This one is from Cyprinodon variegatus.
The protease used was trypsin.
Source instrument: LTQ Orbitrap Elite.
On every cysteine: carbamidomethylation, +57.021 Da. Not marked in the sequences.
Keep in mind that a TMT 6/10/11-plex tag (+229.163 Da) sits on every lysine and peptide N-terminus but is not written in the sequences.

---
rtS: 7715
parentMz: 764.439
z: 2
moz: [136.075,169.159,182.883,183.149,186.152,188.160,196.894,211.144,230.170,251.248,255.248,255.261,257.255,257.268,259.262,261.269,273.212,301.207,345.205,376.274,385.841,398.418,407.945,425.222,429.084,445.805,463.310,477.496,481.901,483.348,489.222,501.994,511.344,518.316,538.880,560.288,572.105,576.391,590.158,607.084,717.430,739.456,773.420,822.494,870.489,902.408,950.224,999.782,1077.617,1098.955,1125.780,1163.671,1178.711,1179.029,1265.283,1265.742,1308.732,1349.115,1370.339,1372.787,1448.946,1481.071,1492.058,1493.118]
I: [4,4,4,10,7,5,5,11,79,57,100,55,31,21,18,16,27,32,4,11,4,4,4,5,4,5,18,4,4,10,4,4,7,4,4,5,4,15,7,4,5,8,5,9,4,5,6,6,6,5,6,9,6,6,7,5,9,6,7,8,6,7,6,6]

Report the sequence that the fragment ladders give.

The uncharged mass of the precursor at m/z 764.439 (2+) is 1526.863 Da.

y ions read from the C-terminal end; the starting point is water plus a proton (19.018):
y1 376.274: +357.256 = K(+229.16)
y2 463.310: +87.036 = S
y3 576.391: +113.081 = L/I
y4 739.456: +163.065 = Y
y5 870.489: +131.033 = M
From the last y ion up to MH+: 657.38 = a gap of unknown composition

b series, read from the N-terminus, beginning at a proton (1.007):
b1 301.207: +300.200 = A with the terminal +229.16
b3 511.344: +210.137 = a gap, perhaps L/I + P

From b 511.344, y 870.489 and the neutral mass: 147.04 = M(+15.99)

Putting the steps together: A{210.137}M[+15.9949]MYLSK. This is not a full sequence. I and L are not distinguished.

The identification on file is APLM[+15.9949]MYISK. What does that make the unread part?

- PL: calculated 210.137, observed 210.137
Whole peptide: calculated 1526.861 Da, measured 1526.863.

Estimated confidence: probable, 95%
Also possible: APLMM[+15.9949]YISK - outside chance, 5%
Explained peaks, taking the likeliest candidate:
- 136.075: immonium Y
- 230.170: tag ion
- 273.212: a1
- 301.207: b1
- 376.274: y1
- 463.310: y2
- 483.348: a3
- 511.344: b3
- 576.391: y3
- 739.456: y4
- 870.489: y5
- 1163.671: y8-64